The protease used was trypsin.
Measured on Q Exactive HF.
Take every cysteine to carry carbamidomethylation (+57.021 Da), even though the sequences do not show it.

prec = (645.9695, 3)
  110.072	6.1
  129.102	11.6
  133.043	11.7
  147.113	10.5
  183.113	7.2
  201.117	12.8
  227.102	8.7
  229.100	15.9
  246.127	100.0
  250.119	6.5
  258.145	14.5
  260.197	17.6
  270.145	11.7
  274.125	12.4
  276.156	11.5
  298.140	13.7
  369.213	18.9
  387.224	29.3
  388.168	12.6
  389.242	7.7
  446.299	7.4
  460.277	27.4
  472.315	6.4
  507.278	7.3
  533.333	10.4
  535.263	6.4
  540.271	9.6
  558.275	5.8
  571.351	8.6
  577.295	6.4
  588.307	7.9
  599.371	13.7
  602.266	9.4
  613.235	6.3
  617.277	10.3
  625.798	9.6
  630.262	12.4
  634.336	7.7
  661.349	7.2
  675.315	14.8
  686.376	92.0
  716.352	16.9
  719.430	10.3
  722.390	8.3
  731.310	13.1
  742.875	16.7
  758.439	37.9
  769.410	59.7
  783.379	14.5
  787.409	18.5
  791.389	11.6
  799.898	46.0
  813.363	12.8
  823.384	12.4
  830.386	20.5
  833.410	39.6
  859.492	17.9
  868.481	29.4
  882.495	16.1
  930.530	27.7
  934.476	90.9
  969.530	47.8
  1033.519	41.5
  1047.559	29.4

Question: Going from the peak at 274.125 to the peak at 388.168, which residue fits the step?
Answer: The spacing of 114.043 matches asparagine (N), whose residue mass is 114.043.

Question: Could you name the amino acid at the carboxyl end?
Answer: That is lysine (K).

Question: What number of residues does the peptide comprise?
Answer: 16 residues long.

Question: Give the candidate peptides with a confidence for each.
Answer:
#1 CLNYTNHTVM(ox)PEALEK (prob. 0.99)

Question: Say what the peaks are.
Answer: immonium H 110.072; y1-18 129.102; a1 133.043; y1 147.113; a2 246.127; y2-18 258.145; b2 274.125; y2 276.156; internal PEA 298.140; b3 388.168; y3 389.242; y4 460.277; internal PEALE 540.271; y6 686.376; y7-64 769.410; y14-17^2 823.384; y7 833.410; y8-64 868.481; y9-64 969.530; y9 1033.519

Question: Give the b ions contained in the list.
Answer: b2 and b3.

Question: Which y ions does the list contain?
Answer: y1, y2, y3, y4, y6, y7 and y9.